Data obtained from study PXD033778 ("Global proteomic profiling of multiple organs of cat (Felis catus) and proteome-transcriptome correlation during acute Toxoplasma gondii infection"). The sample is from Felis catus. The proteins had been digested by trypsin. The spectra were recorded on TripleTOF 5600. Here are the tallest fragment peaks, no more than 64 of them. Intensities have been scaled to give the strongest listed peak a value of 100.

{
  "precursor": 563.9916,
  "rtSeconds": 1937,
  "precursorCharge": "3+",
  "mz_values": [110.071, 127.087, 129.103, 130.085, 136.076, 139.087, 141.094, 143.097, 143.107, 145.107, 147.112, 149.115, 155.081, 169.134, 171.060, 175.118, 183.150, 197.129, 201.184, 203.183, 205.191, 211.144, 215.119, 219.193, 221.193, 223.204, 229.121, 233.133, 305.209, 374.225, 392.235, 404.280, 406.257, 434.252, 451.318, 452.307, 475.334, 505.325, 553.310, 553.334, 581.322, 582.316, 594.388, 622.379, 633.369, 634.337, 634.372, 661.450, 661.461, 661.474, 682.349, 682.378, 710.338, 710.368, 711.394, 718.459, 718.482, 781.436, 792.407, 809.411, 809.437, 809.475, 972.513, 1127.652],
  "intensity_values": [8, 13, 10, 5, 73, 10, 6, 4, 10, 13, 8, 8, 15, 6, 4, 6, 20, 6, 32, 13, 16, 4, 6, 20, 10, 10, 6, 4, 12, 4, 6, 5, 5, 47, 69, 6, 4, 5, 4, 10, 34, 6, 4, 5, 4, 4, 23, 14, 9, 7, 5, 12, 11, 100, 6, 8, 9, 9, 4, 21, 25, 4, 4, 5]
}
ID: (itraq8)-EFEVYGPIK(itraq8) [secure, 99%]
Precursor error: -4.1 ppm
Explained intensity: 54%
Source protein: U1 small nuclear ribonucleoprotein 70 kDa (SNRNP70, A0ABI7YGJ2)
Protein positions: 122-130
Species: Felis catus
Precursor neutral mass: 1688.953 Da
Fragment matches: 127.087 (internal-GP-28), 136.076 (Imm-Y), 155.081 (internal-GP), 183.150 (internal-PI-28), 211.144 (internal-PI), 406.257 (a1), 434.252 (b1), 451.318 (y1), 553.334 (a2), 581.322 (b2), 661.450 (y3), 682.378 (a3), 710.368 (b3), 718.482 (y4), 781.436 (a4), 809.437 (b4), 972.513 (b5)